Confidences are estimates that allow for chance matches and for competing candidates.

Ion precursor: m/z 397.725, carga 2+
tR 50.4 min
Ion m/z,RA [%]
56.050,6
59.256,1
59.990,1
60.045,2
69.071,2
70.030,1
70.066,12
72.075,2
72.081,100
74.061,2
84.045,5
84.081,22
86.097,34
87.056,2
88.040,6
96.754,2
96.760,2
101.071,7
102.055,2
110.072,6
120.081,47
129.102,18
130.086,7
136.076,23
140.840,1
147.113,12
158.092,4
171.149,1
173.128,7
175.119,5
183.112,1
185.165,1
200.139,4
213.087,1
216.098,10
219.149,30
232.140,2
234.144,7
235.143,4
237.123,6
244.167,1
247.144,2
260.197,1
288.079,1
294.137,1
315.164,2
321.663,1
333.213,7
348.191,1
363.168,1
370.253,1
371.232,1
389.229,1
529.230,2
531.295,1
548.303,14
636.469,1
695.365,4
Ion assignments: y1 147.113; y2 234.144; y3 333.213; y5 548.303; y6 695.365; y6 2+ 348.191; b2 247.144; y1-H2O 129.102; y1-NH3 130.086; a2 219.149; SQ internal 216.098; SQV internal 315.164; FSQ internal 363.168; imm. S 60.045; imm. V 72.081; imm. Q-NH3 84.045; imm. K-NH3 84.081; imm. Q 101.071; imm. F 120.081
Proposed peptide: VFSQVSK
Match probability: 95%
PTMs: none
Chemical formula: C36H59N9O11
Theoretical neutral mass: 793.4334 Da
Explained intensity: 66%
Bonds covered: 5 of 6
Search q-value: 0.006
From protein: Uncharacterized protein (TRIADDRAFT_64094, B3S197)
Position in protein: 117-123
Stretches of unproven order: S3-Q4

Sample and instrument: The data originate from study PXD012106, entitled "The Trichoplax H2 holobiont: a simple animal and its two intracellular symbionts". The sample is from Trichoplax sp. H2. Experimental condition: material: whole animals. Protease: trypsin. Instrument used: Q Exactive. Fragmentation used: HCD.